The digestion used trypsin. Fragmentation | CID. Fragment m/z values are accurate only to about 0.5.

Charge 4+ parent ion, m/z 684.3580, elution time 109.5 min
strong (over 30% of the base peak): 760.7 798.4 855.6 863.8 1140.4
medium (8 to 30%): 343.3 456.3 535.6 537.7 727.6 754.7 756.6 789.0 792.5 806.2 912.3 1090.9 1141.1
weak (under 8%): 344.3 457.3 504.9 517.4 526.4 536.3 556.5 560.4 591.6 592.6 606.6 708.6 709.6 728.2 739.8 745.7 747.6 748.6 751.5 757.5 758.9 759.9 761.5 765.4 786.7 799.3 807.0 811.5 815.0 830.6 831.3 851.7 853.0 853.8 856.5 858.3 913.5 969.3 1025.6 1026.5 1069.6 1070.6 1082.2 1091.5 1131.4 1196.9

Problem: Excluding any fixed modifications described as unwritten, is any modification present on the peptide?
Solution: No, none.

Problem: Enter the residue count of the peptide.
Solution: Length: 24 residues.

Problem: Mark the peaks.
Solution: [(343.3, "y3+ +PVK"), (456.3, "y4+ +I"), (798.4, "y7+ +DQV"), (1025.6, "y9+ +LN"), (756.6, "b13++"), (806.2, "b14++ +V"), (537.7, "b14+++"), (855.6, "b15++ +V"), (1090.9, "b19++"), (727.6, "b19+++"), (1140.4, "b20++ +V"), (760.7, "b20+++"), (863.8, "b23+++ +IPV"), (912.3, "y8+ or b16++"), (457.3, "y4+ iso1"), (799.3, "y7+ iso1")]

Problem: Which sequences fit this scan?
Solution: REEHWTITQGSGEVVLNDQVIPVK
Confidence in the match: almost certain

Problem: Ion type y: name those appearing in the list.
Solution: y3, y4, y7 and y9.

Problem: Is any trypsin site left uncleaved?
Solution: 1: after R1.

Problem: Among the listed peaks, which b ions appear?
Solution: b13, b14, b15, b19, b20 and b23.

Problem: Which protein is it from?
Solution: mannose-1-phosphate guanylyltransferase (B9G79_04565, A0A1Z3N5X9, Bdellovibrio bacteriovorus), residues 402 to 425.